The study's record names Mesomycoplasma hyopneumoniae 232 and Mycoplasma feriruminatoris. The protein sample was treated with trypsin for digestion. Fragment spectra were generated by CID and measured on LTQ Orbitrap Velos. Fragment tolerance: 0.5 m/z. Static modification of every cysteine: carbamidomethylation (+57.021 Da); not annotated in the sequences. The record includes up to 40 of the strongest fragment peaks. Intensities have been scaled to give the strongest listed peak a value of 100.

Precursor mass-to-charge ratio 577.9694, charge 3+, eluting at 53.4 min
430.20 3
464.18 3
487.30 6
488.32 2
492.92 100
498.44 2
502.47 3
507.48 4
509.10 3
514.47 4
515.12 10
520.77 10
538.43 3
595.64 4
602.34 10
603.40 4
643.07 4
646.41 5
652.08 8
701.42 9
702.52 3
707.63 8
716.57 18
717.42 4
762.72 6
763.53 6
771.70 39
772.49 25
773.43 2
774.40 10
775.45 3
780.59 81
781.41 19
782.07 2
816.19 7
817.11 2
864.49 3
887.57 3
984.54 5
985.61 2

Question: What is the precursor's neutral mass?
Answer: The neutral mass is 1730.886 Da, from (m/z − 1.00728) × 3.

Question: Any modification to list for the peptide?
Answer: No, there is none to report.

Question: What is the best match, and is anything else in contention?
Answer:
#1 TAQEIHTSYVDAGIVK: 0.99

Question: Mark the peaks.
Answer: b_4 (430.20), y_5 (487.30), y_5 13C (488.32), y_14+++ (520.77), y_6 (602.34), y_6 13C (603.40), y_12++ (652.08), y_7 (701.42), y_7 13C (702.52), y_13-H2O++ (707.63), y_13++ (716.57), y_14-H2O++ (771.70), y_14++ (780.59), y_15++ (816.19), y_8 (864.49)